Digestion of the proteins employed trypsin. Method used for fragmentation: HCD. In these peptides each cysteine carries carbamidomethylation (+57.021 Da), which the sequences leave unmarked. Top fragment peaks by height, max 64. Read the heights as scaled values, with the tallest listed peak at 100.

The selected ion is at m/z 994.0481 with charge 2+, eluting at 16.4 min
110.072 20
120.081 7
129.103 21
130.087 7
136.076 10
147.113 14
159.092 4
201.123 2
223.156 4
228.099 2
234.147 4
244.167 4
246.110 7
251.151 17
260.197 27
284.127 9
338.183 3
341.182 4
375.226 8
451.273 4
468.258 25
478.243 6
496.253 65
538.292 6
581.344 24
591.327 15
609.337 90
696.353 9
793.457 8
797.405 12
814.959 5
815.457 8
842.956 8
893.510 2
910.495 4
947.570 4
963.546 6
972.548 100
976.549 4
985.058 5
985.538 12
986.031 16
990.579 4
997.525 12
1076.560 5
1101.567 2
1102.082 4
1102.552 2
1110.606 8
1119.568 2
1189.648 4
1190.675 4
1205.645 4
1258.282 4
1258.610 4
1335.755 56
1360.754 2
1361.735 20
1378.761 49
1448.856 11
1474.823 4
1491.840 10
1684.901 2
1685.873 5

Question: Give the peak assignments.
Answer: y1+ +K 147.113; y2+ +L 260.197; y3+ +D 375.226; y4+ +Y 538.292; y6+ +GT 696.353; y7+ +T 797.405; y8+ +I 910.495; y9+ +S 997.525; y10+ +L 1110.606; y12+ +PK[+43.0058] 1378.761; y13+ +L 1491.840; y14++ +H 814.959; b3+ +SAS 246.110; b5+ +LH 496.253; b6+ +L 609.337; b9+ +PK[+43.0058]L 990.579; b11+ +SI 1190.675; y1-H2O+ 129.103; y1-NH3+ 130.087; y12-H2O+ 1360.754; y12-NH3+ 1361.735; y13-NH3+ 1474.823; b3-H2O+ 228.099; b4-H2O+ 341.182; b5-H2O+ 478.243; b6-H2O+ 591.327; a5+ 468.258; a6+ 581.344; prec-H2O++ 985.058; prec-NH3++ 985.538; internal SL 201.123; internal LH-CO 223.156; internal LH 251.151; internal SLH 338.183; Imm-H 110.072; Imm-Y 136.076; y14++ iso1 815.457; prec-NH3++ iso1 986.031

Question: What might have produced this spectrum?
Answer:
  SASLHLPK[+43.0058]LSITGTYDLK (99%)

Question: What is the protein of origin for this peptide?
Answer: Alpha-1-antitrypsin (SERPINA1, P01009), residues 307 to 324.

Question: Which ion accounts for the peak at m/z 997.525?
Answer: m/z 997.525 is identified as y9+, representing the last 9 residues (SITGTYDLK), charge 1+.

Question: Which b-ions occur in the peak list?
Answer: b3, b5, b6, b9 and b11.

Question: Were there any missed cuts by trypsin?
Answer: Count: 0.